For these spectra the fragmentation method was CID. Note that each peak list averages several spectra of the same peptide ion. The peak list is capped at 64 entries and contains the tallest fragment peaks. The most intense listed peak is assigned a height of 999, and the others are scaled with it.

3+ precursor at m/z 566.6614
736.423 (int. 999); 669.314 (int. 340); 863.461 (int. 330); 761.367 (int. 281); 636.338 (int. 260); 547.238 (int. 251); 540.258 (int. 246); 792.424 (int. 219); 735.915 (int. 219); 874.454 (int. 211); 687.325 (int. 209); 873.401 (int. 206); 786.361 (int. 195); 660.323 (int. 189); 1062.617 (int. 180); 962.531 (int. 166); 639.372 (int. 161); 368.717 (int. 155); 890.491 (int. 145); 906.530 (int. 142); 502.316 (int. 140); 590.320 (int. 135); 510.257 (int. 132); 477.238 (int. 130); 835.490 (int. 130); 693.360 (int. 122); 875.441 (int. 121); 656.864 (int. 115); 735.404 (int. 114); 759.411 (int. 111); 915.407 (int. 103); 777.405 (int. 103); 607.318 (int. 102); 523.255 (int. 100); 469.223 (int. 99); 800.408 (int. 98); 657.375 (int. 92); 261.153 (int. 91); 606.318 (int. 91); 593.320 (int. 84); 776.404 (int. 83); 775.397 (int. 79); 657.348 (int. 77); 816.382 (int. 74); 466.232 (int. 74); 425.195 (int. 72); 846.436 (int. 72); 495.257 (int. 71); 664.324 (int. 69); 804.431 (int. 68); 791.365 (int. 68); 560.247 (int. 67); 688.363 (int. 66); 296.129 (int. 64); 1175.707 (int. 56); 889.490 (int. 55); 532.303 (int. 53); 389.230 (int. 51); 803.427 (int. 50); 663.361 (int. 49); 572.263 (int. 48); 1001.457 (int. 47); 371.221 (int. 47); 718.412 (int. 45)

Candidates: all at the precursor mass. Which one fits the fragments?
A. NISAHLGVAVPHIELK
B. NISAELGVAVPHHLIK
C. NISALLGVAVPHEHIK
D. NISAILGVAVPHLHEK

NISAHLGVAVPHIELK, listed as A. b and y ions matched in the spectrum: 16 for A, 2 for B, 2 for C and 2 for D.

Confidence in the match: 0.99
Identified fragments:
m/z 296.129: internal SAH
m/z 368.717: y6++
m/z 371.221: y3-H2O
m/z 389.230: y3
m/z 477.238: internal PHIE
m/z 495.257: a5
m/z 502.316: y4
m/z 523.255: b5
m/z 590.320: internal PHIEL
m/z 636.338: b6
m/z 639.372: y5
m/z 693.360: b7
m/z 718.412: y6-H2O
m/z 735.915: y14++
m/z 736.423: y6
m/z 775.397: b8-NH3
m/z 792.424: b8
m/z 835.490: y7
m/z 846.436: b9-NH3
m/z 863.461: b9
m/z 889.490: y8-NH3
m/z 906.530: y8
m/z 962.531: b10
m/z 1062.617: y10
m/z 1175.707: y11